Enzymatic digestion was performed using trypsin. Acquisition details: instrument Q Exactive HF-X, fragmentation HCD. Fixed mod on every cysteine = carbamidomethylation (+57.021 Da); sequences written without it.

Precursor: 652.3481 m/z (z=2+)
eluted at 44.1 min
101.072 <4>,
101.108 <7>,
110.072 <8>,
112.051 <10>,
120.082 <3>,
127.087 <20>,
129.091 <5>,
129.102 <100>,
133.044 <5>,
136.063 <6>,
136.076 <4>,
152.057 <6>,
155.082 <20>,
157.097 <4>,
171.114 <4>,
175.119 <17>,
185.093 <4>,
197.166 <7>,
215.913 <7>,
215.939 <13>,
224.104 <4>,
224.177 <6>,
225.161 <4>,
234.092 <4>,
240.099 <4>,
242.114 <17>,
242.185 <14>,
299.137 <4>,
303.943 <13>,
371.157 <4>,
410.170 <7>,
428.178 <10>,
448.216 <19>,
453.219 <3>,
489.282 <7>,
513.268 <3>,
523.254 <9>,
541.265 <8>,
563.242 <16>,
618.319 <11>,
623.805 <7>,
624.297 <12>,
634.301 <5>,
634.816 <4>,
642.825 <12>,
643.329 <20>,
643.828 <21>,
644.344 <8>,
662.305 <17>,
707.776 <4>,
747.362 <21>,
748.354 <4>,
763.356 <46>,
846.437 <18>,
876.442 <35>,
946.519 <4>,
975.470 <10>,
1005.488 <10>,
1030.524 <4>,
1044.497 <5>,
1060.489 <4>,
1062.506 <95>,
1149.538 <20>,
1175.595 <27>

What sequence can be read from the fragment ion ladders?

The precursor ion (m/z 652.3481, charge 2+) has a neutral mass of 1302.682 Da.

y-ion series, C-terminus onward, starting at 19.018 (water plus a proton):
y1 175.119: +156.101 = R
y ion 489.282: +314.163 = a gap (could be K + W, in either order)
y ion 618.319: +129.037 = E
y ion 747.362: +129.043 = E
y ion 846.437: +99.075 = V
y ion 975.470: +129.033 = E
y ion 1062.506: +87.036 = S
y ion 1175.595: +113.089 = L/I
Intact peptide (MH+) less the final y ion: 128.09 = K

Putting the steps together: KLSEVEE<gap 314.163>R. This is not a full sequence. L stands for leucine or isoleucine, which have the same mass.

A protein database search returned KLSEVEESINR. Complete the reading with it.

314.163: SIN, 314.159 by calculation
Peptide mass: 1302.678 Da (calculated).

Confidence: almost certain
Identified fragments: a1+ at 101.108 | y1+ at 175.119 | b2-H2O+ at 224.177 | b2-NH3+ at 225.161 | b2+ at 242.185 | y4+ at 489.282 | y5+ at 618.319 | precursor-H2O++ at 643.329 | precursor-NH3++ at 643.828 | y6+ at 747.362 | y7+ at 846.437 | y8+ at 975.470 | y9-H2O+ at 1044.497 | y9+ at 1062.506 | y10+ at 1175.595
Further peaks fit a co-eluting peptide: GPSGELTVDGSER (2+, m/z 652.31): b2+ at 155.082 | b3+ at 242.114 | b4+ at 299.137 | b5+ at 428.178 | y4+ at 448.216 | b6+ at 541.265 | y5+ at 563.242 | y7+ at 763.356 | y8+ at 876.442 | y9+ at 1005.488 | y11+ at 1149.538